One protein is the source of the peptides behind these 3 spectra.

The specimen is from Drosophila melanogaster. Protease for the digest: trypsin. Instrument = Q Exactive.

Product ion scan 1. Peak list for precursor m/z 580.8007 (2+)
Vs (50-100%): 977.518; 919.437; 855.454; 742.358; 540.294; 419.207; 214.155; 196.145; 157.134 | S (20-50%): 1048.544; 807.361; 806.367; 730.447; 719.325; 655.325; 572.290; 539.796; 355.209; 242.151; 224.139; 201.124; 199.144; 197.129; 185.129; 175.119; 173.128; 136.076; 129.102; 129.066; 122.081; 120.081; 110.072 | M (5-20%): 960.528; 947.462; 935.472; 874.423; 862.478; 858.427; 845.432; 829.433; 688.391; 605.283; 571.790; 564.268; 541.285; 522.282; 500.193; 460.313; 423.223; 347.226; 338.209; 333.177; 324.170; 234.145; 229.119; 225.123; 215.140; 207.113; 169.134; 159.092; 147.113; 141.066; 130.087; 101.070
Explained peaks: 175.119 (y1); 419.207 (y3); 605.283 (y4); 719.325 (y5); 806.367 (y6); 919.437 (y7); 242.151 (b2); 355.209 (y3-CH4SO); 541.285 (y4-CH4SO); 742.358 (y6-CH4SO); 224.139 (b2-H2O); 225.123 (b2-NH3); 338.209 (b3-NH3); 101.070 (a1); 214.155 (a2); 571.790 (precursor-H2O²⁺); 572.290 (precursor-NH3²⁺); 159.092 (W immonium)
Peptide call: QILSNWPM[Oxidation]R (fairly high)

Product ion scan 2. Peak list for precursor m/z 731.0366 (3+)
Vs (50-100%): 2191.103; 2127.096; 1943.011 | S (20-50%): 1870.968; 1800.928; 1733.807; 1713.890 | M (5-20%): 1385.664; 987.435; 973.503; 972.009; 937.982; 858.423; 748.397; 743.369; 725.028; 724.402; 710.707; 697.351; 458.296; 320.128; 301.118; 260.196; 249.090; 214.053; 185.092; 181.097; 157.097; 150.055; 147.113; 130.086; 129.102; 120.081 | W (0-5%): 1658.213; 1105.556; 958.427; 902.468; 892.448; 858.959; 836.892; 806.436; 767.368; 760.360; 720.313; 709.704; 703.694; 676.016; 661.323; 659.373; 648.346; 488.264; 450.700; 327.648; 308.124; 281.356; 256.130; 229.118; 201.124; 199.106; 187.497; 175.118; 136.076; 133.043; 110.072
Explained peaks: 147.113 (y1); 260.196 (y2); 458.296 (y4); 659.373 (y6); 806.436 (y7); 724.402 (y13²⁺); 1713.890 (y15); 1800.928 (y16); 1943.011 (y18); 972.009 (y18²⁺); 648.346 (y18³⁺); 697.351 (y19³⁺); 249.090 (b2); 320.128 (b3); 450.700 (b8²⁺); 1385.664 (b13); 1733.807 (b16); 129.102 (y1-H2O); 130.086 (y1-NH3); 892.448 (y16-NH3²⁺); 185.092 (b2-CH4SO); 256.130 (b3-CH4SO); 709.704 (precursor-CH4SO³⁺); 725.028 (precursor-H2O³⁺); 2191.103 (precursor); 181.097 (internal-PT-H2O); 199.106 (internal-PT); 110.072 (H immonium); 120.081 (F immonium)
Peptide call: TM[Oxidation]AASHERPGIFAFSNPTIK (high)

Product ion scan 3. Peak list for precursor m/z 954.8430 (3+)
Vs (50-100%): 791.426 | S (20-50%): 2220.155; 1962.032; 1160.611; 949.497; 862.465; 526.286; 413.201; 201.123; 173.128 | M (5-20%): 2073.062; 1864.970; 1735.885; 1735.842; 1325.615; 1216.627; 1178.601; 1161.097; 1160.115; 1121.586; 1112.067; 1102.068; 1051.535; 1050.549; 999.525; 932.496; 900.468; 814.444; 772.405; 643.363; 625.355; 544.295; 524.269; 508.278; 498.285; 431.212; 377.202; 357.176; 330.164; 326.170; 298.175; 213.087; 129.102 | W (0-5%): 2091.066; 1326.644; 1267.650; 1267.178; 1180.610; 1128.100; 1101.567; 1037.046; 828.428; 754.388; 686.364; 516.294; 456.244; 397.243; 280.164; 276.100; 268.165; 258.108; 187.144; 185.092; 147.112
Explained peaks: 147.112 (y1); 377.202 (y3); 524.269 (y4); 791.426 (y7); 862.465 (y8); 949.497 (y9); 1050.549 (y10); 1121.586 (y11); 1178.601 (y12); 1735.885 (y17); 932.496 (y18²⁺); 2220.155 (y21); 1160.115 (y22²⁺); 1267.178 (y24²⁺); 201.123 (b2); 330.164 (b3); 431.212 (b4); 544.295 (b5); 643.363 (b6); 772.405 (b7); 900.468 (b8); 999.525 (b9); 129.102 (y1-H2O); 1037.046 (y20-H2O²⁺); 1101.567 (y21-H2O²⁺); 1102.068 (y21-NH3²⁺); 413.201 (b4-H2O); 526.286 (b5-H2O); 625.355 (b6-H2O); 754.388 (b7-H2O); 173.128 (a2); 185.092 (internal-PS); 258.108 (internal-EQ); 268.165 (internal-PGL); 276.100 (internal-M[Oxidation]GA); 280.164 (internal-PSI-H2O); 298.175 (internal-PSI); 357.176 (internal-VEQ); 456.244 (internal-VEQV); 1160.611 (y22²⁺ iso1)
Peptide call: SLETLVEQVKPSIIM[Oxidation]GATSAPGLFTEK (high)

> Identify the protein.
Malic enzyme (Menl-1, Q86NT5).

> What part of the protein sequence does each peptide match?
QILSNWPMR (166-174), SLETLVEQVKPSIIMGATSAPGLFTEK (395-421), TMAASHERPGIFAFSNPTIK (425-444).

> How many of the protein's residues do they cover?
Of the 610 residues in the protein, the peptides cover 56, or 9%.